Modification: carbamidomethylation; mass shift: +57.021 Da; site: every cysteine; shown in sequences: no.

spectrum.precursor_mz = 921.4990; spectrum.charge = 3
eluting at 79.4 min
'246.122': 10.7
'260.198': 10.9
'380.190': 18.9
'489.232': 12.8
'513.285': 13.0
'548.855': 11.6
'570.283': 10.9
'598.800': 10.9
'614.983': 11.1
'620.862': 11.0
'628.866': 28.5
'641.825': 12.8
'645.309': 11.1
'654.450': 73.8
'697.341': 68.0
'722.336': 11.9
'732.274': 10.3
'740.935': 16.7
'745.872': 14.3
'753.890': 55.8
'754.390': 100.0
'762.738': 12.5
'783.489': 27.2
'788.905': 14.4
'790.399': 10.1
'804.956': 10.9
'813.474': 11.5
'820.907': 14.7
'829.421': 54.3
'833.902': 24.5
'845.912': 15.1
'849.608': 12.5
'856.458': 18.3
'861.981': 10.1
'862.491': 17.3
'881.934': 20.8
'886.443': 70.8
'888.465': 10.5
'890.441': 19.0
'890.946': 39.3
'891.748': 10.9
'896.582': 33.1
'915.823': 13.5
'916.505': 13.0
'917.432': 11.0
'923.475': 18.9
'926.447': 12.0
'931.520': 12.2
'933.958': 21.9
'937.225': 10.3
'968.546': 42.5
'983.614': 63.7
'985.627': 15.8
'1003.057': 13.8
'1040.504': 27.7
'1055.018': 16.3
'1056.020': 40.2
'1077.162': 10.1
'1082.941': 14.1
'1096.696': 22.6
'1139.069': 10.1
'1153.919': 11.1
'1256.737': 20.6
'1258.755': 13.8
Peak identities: 260.198 = y2, 654.450 = y6, 783.489 = y7, 896.582 = y8, 983.614 = y9, 1096.696 = y10, 548.855 = y10 2+, 1256.737 = y11, 628.866 = y11 2+, 813.474 = y14 2+, 861.981 = y15 2+, 1003.057 = y19 2+, 645.309 = b6, 829.421 = b8, 886.443 = b9, 1040.504 = b11, 697.341 = b14 2+, 753.890 = b15 2+, 833.902 = b16 2+, 890.441 = b17 2+, 933.958 = b18 2+, 1055.018 = b20 2+, 1139.069 = b22 2+, 740.935 = y13-NH3 2+, 804.956 = y14-NH3 2+, 881.934 = b17-NH3 2+, 915.823 = parent-NH3 3+, 380.190 = PGPQ internal, 513.285 = VYHI internal, 754.390 = b15 2+ isotope, 890.946 = b17 2+ isotope
Best hit: TSGVYHIAGPGPQQLCISLEPALLLK - confident
Molecular formula: C125H204N32O36S
Calculated monoisotopic mass: 2761.4837 Da
Mass error: -3.1 ppm
Share of listed intensity explained: 66%
Backbone bonds with an ion: 15 of 25
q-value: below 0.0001
From protein: Tensin-2 (TNS2, Q63HR2)
Taxon: Homo sapiens
Precursor neutral mass: 2761.475 Da

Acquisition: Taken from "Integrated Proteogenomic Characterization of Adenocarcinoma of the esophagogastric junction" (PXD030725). Sample species: Homo sapiens. Experimental condition: material: esophagogastric junction tissue. Cleaved with trypsin. The peptides were measured on autoflex.